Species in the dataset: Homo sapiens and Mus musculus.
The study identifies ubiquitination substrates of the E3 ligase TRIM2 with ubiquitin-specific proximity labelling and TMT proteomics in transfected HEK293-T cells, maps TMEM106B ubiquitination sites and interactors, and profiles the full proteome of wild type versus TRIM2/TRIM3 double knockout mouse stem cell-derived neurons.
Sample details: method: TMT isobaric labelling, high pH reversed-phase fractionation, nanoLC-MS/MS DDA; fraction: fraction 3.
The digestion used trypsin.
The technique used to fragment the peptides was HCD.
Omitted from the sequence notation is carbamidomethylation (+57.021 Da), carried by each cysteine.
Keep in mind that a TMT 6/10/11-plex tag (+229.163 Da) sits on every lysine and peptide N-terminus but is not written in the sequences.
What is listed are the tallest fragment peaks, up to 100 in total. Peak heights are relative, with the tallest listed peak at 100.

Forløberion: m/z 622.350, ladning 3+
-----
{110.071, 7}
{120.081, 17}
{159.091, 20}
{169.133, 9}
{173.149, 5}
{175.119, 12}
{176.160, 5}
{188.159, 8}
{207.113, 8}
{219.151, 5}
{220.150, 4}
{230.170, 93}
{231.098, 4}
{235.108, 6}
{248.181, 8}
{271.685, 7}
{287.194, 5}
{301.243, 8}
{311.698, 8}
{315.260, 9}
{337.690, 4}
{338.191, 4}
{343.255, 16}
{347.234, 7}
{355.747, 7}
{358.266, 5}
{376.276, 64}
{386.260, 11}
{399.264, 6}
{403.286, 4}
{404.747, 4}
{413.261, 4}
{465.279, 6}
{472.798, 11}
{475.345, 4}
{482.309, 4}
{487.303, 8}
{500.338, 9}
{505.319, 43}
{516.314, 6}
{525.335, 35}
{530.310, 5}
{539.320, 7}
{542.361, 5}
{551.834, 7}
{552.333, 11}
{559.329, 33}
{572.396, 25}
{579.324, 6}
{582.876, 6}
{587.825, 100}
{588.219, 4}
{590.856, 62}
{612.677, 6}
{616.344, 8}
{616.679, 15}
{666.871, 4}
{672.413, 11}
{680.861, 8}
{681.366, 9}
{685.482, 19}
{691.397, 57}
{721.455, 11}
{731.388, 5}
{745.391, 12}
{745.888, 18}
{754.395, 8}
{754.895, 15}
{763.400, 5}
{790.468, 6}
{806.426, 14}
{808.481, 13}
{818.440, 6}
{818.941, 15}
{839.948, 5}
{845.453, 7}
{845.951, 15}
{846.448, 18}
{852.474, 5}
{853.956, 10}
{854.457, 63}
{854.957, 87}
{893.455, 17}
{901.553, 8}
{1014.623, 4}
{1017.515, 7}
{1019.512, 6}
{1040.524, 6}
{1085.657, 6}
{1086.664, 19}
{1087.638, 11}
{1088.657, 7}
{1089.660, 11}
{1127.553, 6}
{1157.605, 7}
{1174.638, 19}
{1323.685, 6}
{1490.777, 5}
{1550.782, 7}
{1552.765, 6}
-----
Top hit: GVRPVSFSDWEK
Match probability: 99%
Theoretical neutral mass: 1864.0249 Da | Intensity explained: 47% | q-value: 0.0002 | Measured neutral mass: 1864.028 Da | Order not shown by the fragments: P4-V5
Marked peaks:
376.28 → y1 +K
505.32 → y2 +E
691.40 → y3 +W
806.43 → y4 +D
893.46 → y5 +S
1040.52 → y6 +F
1127.55 → y7 +S
1323.69 → y9 +PV
287.19 → b1 +G
386.26 → b2 +V
542.36 → b3 +R
271.69 → b3++
413.26 → b6++ +PVS
530.31 → b8++ +FS
1174.64 → b9 +D
587.83 → b9++
680.86 → b10++ +W
745.39 → b11++ +E
487.30 → y2-H2O
337.69 → y3-NH3++
731.39 → y10-H2O++
525.34 → b3-NH3
311.70 → b4-NH3++
721.46 → b5-NH3
808.48 → b6-NH3
404.75 → b6-NH3++
1157.61 → b9-NH3
358.27 → a2
616.34 → precursor-H2O+++
616.68 → precursor-NH3+++
120.08 → imm(F)
159.09 → imm(W)
230.17 → tag ion
681.37 → b10++ 13C
745.89 → b11++ 13C